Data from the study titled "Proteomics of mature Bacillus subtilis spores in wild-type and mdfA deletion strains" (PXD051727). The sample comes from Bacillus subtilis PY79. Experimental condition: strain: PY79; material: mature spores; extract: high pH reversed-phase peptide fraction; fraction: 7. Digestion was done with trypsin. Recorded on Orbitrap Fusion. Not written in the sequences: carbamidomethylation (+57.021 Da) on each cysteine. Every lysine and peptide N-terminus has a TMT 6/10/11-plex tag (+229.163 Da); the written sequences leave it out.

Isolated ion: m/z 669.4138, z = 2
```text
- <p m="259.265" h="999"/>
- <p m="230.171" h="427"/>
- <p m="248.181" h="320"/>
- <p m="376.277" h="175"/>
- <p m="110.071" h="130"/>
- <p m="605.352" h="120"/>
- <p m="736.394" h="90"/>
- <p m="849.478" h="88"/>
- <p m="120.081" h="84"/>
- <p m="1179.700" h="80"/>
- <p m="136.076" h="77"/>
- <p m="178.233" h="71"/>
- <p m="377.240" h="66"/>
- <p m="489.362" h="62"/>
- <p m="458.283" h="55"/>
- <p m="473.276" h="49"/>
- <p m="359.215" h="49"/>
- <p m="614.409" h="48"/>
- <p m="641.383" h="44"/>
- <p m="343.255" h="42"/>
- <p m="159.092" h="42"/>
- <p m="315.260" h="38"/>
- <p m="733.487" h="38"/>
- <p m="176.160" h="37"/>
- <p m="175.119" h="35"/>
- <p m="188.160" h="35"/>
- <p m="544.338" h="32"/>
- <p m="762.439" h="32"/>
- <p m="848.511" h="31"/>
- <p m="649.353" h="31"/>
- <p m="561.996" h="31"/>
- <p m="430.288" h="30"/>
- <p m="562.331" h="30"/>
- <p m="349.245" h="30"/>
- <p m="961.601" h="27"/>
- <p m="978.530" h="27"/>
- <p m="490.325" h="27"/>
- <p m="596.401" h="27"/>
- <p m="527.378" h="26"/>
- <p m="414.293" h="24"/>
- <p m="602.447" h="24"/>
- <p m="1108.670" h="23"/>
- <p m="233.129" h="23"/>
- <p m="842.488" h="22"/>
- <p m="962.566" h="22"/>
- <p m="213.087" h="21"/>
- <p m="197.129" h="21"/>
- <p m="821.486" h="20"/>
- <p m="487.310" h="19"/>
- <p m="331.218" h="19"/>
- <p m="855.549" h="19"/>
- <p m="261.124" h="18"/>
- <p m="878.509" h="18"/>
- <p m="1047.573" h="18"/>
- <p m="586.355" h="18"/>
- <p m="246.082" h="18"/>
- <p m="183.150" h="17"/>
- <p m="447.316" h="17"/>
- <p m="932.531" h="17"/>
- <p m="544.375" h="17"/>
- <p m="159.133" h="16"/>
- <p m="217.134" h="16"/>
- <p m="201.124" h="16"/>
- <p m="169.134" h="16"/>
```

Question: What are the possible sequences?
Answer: FLDMIIK
P(correct): 90%
Runners-up: FIDMLIK (10%)

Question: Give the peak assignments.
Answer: 120.081 is immonium F, 230.171 is whole tag, 349.245 is a(1)+, 376.277 is y(1)+, 377.240 is b(1)+, 489.362 is y(2)+, 490.325 is b(2)+, 602.447 is y(3)+, 605.352 is b(3)+, 733.487 is y(4)+, 736.394 is b(4)+, 821.486 is a(5)+, 848.511 is y(5)+, 849.478 is b(5)+, 961.601 is y(6)+, 962.566 is b(6)+

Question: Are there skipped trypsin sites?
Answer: Count: 0.

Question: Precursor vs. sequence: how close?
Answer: Theoretical m/z 669.4170; mass error -4.8 ppm.

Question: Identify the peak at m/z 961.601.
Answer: Assignment for m/z 961.601: y(6)+, i.e. the last 6 residues (LDMIIK), charge 1+.